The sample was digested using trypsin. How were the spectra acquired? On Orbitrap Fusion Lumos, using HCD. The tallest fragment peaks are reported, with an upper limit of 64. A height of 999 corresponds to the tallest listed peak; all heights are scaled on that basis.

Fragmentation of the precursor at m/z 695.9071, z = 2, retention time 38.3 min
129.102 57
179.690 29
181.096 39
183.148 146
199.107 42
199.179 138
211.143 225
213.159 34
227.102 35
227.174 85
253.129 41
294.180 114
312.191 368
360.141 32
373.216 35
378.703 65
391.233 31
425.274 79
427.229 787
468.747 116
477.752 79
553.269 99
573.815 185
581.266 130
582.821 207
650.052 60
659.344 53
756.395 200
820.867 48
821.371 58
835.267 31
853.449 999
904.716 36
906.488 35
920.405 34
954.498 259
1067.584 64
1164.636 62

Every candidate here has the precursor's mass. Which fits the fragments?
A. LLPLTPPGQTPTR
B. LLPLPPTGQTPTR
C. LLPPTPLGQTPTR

Option A. Count of matched b and y ions: 12 for A, 8 for B and 6 for C.

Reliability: 99%
Explained peaks:
ion	m/z
y(8)	853.449
y(8)^2	427.229
int(PLT)	312.191
y(9)	954.498
int(LP)	211.143
y(11)^2	582.821
y(7)	756.395
y(11)-H2O^2	573.815
int(LP-CO)	183.148
a(2)	199.179
y(9)-H2O^2	468.747
int(PLT-H2O)	294.180
b(2)	227.174
int(LPLT)	425.274
y(9)^2	477.752
y(7)^2	378.703
y(10)	1067.584
y(11)	1164.636
y(6)	659.344
int(TP)	199.107
int(TP-H2O)	181.096
y(3)	373.216